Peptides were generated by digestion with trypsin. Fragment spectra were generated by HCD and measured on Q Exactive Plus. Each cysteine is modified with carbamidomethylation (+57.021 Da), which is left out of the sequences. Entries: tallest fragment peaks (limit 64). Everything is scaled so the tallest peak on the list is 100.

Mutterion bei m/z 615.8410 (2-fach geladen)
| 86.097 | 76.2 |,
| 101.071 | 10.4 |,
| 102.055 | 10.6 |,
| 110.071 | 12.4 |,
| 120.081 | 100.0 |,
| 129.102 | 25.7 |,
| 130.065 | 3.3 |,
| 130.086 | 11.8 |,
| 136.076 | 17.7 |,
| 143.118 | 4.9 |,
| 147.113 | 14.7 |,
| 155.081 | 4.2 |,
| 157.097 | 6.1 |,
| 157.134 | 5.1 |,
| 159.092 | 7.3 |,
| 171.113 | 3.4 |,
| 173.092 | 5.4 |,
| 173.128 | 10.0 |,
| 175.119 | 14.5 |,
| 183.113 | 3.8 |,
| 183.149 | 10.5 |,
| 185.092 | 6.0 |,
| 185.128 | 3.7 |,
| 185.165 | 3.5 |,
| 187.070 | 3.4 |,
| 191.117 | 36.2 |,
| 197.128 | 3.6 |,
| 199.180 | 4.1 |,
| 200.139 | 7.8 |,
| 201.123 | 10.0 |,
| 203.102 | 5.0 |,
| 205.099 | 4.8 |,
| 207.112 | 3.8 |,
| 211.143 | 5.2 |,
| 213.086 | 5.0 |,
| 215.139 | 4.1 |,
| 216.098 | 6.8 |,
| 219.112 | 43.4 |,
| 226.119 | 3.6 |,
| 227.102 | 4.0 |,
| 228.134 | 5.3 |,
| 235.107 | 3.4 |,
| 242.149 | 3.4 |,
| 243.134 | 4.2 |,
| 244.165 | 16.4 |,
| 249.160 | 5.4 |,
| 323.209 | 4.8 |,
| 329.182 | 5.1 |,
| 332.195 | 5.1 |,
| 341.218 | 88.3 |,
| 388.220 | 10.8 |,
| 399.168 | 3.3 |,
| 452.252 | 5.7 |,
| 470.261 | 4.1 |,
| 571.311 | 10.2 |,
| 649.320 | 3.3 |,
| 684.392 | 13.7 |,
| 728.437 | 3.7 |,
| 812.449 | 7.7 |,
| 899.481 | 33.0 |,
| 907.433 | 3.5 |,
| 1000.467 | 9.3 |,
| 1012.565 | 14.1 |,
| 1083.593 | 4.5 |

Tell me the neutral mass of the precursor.
Neutral mass: 1229.667 Da; formula: (m/z − 1.00728) × 2.

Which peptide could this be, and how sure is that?
FALSQLTEPPK
Assignment confidence: near certain, 99%

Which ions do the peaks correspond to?
imm(F) at 120.081; y3 at 341.218; imm(L/I) at 86.097; b2 at 219.112; a2 at 191.117; y8 at 899.481; y1-H2O at 129.102; y2 at 244.165; y1 at 147.113; y9 at 1012.565; y6 at 684.392; y1-NH3 at 130.086; imm(E) at 102.055; imm(Q) at 101.071; y5 at 571.311; int LS-CO at 173.128; int LS at 201.123; y7 at 812.449; int SQ at 216.098; y4-H2O at 452.252; int LSQ at 329.182; int AL-CO at 157.134; b3 at 332.195; y3-H2O at 323.209; y10 at 1083.593; y4 at 470.261; int LT at 215.139; int EP at 227.102; int LS-H2O at 183.113; int AL at 185.128; int LT-H2O at 197.128; int QL at 242.149

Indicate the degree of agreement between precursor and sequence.
The calculated m/z equals 615.8401; accordingly, the error equals +1.5 ppm.

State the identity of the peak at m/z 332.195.
You are looking at b3 at m/z 332.195, which corresponds to the first 3 residues (FAL), charge 1+.

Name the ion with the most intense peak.
Ion: imm(F). m/z: 120.081. Corresponds to the immonium ion of phenylalanine.